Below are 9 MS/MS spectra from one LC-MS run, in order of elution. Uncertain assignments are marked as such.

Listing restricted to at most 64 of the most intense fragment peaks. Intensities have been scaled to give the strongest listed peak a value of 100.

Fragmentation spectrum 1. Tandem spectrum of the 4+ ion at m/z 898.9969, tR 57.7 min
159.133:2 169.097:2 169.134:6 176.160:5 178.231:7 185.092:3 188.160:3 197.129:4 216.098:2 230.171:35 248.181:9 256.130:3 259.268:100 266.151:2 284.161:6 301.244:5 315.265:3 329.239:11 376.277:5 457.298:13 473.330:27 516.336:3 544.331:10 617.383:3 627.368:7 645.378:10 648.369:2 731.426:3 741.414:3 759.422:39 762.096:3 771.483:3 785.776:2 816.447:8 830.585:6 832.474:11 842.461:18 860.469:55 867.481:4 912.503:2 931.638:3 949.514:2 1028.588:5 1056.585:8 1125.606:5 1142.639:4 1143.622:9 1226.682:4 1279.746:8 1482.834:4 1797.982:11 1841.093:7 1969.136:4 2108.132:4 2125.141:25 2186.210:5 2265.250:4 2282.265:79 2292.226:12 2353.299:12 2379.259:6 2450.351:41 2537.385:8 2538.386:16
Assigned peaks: y1 (376.277), y2 (473.330), y3 (830.585), y4 (931.638), y8 (1482.834), y10 (1969.136), y13 (2282.265), y14 (2353.299), y15 (2450.351), y16 (2537.385), b1 (329.239), b2 (457.298), b3 (544.331), b4 (645.378), b5 (759.422), b6 (860.469), b8 (1056.585), b9 (1143.622), y6-NH3 (1279.746), y13-NH3 (2265.250), b4-H2O (627.368), b5-H2O (741.414), b6-H2O (842.461), b9-H2O (1125.606), a1 (301.244), a3 (516.336), a4 (617.383), a5 (731.426), a6 (832.474), a8 (1028.588), int PA (169.097), int PV-CO (169.134), int SP (185.092), int PV (197.129), int QS (216.098), int SPA (256.130), int PAP (266.151), int PVS (284.161), tag ion (230.171), y16 13C (2538.386)
Candidates, best first:
- [+229.1629]-VQSTNTPVSPAPSEEK[+229.1629]GEW[+31.9898]FTK[+229.1629]PK[+229.1629] (prob. 0.85)
Bond coverage: 16 of 23
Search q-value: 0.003
Protein's organism: Bacillus subtilis
Residues the ladder does not order: P7-V8, P12-E14, E15-K16, G17-F20

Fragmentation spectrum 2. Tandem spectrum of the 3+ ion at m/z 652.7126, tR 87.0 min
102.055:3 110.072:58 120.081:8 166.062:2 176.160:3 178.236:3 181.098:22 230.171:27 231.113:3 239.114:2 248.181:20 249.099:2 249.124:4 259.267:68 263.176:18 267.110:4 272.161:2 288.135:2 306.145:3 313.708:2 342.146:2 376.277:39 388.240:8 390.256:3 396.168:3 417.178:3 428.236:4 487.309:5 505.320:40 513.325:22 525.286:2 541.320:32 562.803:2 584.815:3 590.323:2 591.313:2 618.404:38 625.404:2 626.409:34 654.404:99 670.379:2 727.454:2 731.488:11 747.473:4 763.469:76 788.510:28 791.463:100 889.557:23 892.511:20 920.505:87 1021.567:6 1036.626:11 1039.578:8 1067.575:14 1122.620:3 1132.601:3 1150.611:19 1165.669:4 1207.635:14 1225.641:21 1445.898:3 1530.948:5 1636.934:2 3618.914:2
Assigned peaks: y1 (376.277), y2 (505.320), y3 (618.404), y4 (731.488), y5 (788.510), y6 (889.557), y7 (1036.626), y8 (1165.669), b2 (428.236), b3 (541.320), b4 (654.404), b5 (791.463), b6 (920.505), b7 (1067.575), b8^2 (584.815), b9 (1225.641), y2-H2O (487.309), b7-H2O^2 (525.286), b8-H2O (1150.611), b9-H2O (1207.635), a3 (513.325), a4 (626.409), a5 (763.469), a6 (892.511), a7 (1039.578), int FT-H2O (231.113), int HE-CO (239.114), int HE-H2O (249.099), int FT (249.124), int HE (267.110), int TGL (272.161), int FTG-H2O (288.135), int FTG (306.145), immonium E (102.055), immonium H (110.072), immonium F (120.081), tag ion (230.171)
Candidates, best first:
- [+229.1629]-Q[-17.0265]SIIHEFTGLLEK[+229.1629] (prob. 0.75)

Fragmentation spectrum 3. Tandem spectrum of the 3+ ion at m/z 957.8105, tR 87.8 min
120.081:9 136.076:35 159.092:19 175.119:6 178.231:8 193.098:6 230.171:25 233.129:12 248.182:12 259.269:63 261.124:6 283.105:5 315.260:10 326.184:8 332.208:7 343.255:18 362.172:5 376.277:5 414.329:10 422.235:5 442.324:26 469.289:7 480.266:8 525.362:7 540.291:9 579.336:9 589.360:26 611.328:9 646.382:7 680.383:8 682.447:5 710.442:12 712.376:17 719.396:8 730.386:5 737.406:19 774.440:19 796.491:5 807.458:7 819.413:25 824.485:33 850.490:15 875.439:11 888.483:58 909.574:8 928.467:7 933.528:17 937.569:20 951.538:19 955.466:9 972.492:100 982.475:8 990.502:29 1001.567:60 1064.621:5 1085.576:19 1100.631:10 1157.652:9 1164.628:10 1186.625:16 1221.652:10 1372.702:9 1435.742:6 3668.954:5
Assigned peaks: none
Candidates, best first: unidentified

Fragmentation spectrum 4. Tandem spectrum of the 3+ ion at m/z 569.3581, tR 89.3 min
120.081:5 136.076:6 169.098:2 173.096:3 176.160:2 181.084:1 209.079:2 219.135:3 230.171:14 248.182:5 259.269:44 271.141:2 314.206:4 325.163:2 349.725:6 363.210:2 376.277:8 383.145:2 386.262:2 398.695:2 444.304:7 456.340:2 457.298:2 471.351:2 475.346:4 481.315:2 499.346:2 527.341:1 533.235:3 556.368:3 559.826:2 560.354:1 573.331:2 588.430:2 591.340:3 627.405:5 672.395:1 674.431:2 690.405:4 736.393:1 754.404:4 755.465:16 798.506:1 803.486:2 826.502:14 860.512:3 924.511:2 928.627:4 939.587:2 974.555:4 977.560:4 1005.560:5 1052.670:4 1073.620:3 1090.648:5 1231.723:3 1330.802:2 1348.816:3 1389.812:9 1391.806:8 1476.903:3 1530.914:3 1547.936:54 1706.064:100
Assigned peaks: none
Candidates, best first: unassigned

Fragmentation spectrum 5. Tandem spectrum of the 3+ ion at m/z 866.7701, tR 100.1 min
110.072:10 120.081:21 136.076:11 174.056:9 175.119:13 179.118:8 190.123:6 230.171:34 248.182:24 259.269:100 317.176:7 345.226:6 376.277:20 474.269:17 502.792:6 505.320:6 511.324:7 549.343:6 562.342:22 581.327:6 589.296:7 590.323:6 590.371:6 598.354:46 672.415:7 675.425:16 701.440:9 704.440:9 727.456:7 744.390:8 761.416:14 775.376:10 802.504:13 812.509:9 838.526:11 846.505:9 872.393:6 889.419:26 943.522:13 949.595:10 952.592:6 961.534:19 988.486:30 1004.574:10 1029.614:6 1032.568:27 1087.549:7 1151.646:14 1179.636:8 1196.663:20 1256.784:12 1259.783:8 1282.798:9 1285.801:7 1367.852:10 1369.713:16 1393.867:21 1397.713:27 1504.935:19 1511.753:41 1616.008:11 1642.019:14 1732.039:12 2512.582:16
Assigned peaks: y1 (175.119), y3 (345.226), y4 (474.269), y5 (589.296), y6 (775.376), y7 (889.419), y8 (988.486), y9 (1087.549), b3 (598.354), b4 (761.416), b6 (961.534), b7 (1032.568), b8 (1179.636), b8^2 (590.323), b9 (1397.713), b10 (1511.753), y7-NH3 (872.393), b3-NH3 (581.327), b4-NH3 (744.390), b6-H2O (943.522), a7 (1004.574), a8 (1151.646), a9 (1369.713), immonium F (120.081), immonium Y (136.076), tag ion (230.171)
Candidates, best first:
- [+229.1629]-RPDYISAFW[+31.9898]NVVNWDEVAR (prob. 0.90)
Bond coverage: 14 of 18
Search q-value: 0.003
Protein's organism: Bacillus subtilis
Residues the ladder does not order: R1-D3, I5-S6, V17-A18

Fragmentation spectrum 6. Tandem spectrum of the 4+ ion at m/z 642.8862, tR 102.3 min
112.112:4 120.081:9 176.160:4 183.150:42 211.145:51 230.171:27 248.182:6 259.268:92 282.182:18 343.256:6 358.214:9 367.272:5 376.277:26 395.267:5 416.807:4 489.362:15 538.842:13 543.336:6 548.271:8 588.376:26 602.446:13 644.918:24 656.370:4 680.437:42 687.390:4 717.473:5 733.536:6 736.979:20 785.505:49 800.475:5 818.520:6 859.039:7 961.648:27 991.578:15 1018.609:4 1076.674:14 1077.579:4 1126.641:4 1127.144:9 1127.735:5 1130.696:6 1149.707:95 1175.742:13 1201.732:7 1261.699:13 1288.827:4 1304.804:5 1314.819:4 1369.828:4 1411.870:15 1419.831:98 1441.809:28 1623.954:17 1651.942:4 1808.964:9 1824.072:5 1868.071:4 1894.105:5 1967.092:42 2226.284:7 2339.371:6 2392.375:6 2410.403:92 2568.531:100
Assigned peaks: y1 (376.277), y2 (489.362), y3 (602.446), y4 (717.473), y5 (818.520), y8 (1127.735), y16 (2226.284), b1 (343.256), b3 (543.336), b5 (687.390), b6 (800.475), b8 (1304.804), b9 (1441.809), b11 (1651.942), b14 (1967.092), a11 (1623.954), precursor (2568.531), immonium F (120.081), tag ion (230.171)
Candidates, best first:
- [+229.1629]-LAESGIFK[+229.1629]DPIVTDILK[+229.1629] with a sodium ion in place of a proton (+21.982 Da); the site is not settled (prob. 0.40)

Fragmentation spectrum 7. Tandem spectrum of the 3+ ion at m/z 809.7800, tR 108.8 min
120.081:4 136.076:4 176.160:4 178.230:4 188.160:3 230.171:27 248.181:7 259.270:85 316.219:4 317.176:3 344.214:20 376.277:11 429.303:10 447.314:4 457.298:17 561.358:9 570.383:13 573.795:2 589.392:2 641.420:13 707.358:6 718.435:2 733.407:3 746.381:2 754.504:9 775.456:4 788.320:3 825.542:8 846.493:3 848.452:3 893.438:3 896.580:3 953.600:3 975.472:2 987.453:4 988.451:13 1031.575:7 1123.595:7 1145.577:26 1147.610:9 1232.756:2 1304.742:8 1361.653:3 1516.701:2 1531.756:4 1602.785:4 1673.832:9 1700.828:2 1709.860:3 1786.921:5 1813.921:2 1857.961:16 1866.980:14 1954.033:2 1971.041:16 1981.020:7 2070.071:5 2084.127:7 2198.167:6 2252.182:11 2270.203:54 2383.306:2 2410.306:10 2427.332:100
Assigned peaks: y1 (376.277), y2 (447.314), y3 (561.358), y5 (733.407), y9 (1123.595), y11 (1361.653), y13 (1531.756), y14 (1602.785), y15 (1673.832), y16 (1786.921), y17 (1857.961), y18 (1971.041), y19 (2084.127), b1 (344.214), b2 (457.298), b3 (570.383), b4 (641.420), b5 (754.504), b6 (825.542), b7 (896.580), b8 (953.600), b11 (1304.742), b17 (1866.980), b18 (1981.020), a1 (316.219), a2 (429.303), precursor (2427.332), immonium Y (136.076), tag ion (230.171)
Candidates, best first:
- [+229.1629]-NIIALAAGITDGLGYGDNAK[+229.1629] and a sodium ion in place of a proton (+21.982 Da), position not fixed by the fragments (prob. 0.90)
Protein's organism: Bacillus subtilis

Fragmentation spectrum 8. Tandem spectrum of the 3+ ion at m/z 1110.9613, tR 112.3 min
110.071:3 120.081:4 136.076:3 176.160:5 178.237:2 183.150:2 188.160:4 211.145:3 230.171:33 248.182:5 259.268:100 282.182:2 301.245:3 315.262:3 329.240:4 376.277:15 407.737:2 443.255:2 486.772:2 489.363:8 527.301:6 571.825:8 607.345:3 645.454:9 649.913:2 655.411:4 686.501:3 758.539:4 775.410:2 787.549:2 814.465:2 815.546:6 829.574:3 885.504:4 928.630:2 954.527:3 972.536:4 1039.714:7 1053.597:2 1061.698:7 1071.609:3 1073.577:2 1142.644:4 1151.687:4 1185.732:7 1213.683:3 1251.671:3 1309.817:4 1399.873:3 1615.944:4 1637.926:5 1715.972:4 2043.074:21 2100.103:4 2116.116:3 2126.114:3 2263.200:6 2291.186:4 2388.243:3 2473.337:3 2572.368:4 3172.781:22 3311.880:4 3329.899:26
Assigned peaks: none
Candidates, best first: unidentified

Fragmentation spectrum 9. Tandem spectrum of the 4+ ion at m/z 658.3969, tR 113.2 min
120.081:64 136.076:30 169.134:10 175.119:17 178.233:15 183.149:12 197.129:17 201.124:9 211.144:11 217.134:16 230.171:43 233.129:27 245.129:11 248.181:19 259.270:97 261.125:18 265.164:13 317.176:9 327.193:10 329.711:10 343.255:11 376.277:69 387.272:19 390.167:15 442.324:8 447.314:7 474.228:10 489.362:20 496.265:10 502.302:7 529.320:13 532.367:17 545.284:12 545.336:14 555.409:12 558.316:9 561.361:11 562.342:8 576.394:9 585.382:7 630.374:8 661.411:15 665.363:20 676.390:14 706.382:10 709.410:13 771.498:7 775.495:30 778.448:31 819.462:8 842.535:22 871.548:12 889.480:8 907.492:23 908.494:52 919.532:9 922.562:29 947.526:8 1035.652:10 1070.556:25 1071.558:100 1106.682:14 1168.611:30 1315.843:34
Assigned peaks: y1 (376.277), y3 (532.367), y4 (661.411), y6 (871.548), b1 (343.255), b2 (442.324), b3 (555.409), b5 (775.495), b6 (922.562), b7 (1035.652), b8 (1106.682), y15-NH3^2 (919.532), immonium F (120.081), immonium Y (136.076), tag ion (230.171)
Candidates, best first:
- [+229.1629]-LVIYGFLAPVVN[+0.9840]ELPIEGVK[+229.1629] with an M+1 precursor (prob. 0.80)
- [+229.1629]-LVIYGFLAPVVNELPIEGVK[+229.1629] with an M+2 precursor (prob. 0.10)
Protein's organism: Bacillus subtilis

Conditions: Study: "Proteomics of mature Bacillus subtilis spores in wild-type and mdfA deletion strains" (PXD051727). Sample organism: Bacillus subtilis PY79. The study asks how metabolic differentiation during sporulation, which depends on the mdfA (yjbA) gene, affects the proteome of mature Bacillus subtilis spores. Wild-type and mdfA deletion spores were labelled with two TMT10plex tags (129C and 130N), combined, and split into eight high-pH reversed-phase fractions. Sample conditions: strain: PY79; material: mature spores; extract: high pH reversed-phase peptide fraction; fraction: 6. Protein digestion was performed with trypsin. Which instrument? Orbitrap Fusion.